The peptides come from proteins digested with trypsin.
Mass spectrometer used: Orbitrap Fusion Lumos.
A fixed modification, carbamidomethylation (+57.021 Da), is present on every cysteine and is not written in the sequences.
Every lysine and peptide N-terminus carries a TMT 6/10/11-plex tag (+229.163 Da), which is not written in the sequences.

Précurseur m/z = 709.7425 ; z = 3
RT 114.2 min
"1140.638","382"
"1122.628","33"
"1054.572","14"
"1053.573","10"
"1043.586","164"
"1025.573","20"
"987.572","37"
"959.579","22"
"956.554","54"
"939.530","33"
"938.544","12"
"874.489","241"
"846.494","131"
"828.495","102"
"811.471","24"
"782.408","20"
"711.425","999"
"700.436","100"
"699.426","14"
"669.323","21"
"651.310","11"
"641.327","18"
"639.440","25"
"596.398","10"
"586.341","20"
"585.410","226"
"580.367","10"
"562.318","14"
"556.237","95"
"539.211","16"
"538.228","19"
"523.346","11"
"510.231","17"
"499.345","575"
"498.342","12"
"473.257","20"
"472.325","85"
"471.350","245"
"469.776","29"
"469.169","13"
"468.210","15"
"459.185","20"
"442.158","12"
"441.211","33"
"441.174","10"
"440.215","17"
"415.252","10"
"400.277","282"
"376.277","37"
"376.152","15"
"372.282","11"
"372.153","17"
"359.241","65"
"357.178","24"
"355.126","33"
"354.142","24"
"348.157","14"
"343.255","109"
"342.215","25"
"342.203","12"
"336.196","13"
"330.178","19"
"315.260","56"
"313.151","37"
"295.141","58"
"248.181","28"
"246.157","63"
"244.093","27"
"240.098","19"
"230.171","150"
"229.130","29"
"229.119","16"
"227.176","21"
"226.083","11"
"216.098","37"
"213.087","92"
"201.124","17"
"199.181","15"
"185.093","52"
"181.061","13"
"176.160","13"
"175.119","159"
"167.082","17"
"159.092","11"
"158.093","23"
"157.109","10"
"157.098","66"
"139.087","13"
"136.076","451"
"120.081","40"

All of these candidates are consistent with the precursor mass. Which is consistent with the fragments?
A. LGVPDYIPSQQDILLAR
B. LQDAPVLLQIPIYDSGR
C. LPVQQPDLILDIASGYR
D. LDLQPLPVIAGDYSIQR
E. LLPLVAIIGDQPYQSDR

Best fit: A
Series b and y, matched ions: 17 for A, 3 for B, 2 for C, 3 for D and 2 for E.

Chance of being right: 99%
Ion assignments:
imm Y	136.076
int. GV	157.098
y1-H2O	157.109
y1-NH3	158.093
int. PS-H2O	167.082
y1	175.119
int. PS	185.093
int. IL-CO	199.181
int. DI-CO	201.124
int. PD	213.087
int. SQ	216.098
int. IL	227.176
int. DI	229.119
y2-NH3	229.130
intact tag	230.171
int. QD	244.093
y2	246.157
int. PSQ-H2O	295.141
int. PSQ	313.151
a1	315.260
int. DIL	342.203
y3-NH3	342.215
b1	343.255
int. QDI	357.178
y3	359.241
int. QQD	372.153
a2	372.282
int. PDY	376.152
b2	400.277
int. PSQQ	441.211
int. SQQD	459.185
y8-H2O²⁺	469.776
a3	471.350
y4	472.325
b3	499.345
int. PSQQD	556.237
y5	585.410
b4	596.398
int. PSQQDI	669.323
y6	700.436
b5	711.425
y7-NH3	811.471
y7	828.495
a6	846.494
b6	874.489
y8-H2O	938.544
y8-NH3	939.530
y8	956.554
a7	959.579
b7	987.572
y9-H2O	1025.573
y9	1043.586
y10-H2O	1122.628
y10	1140.638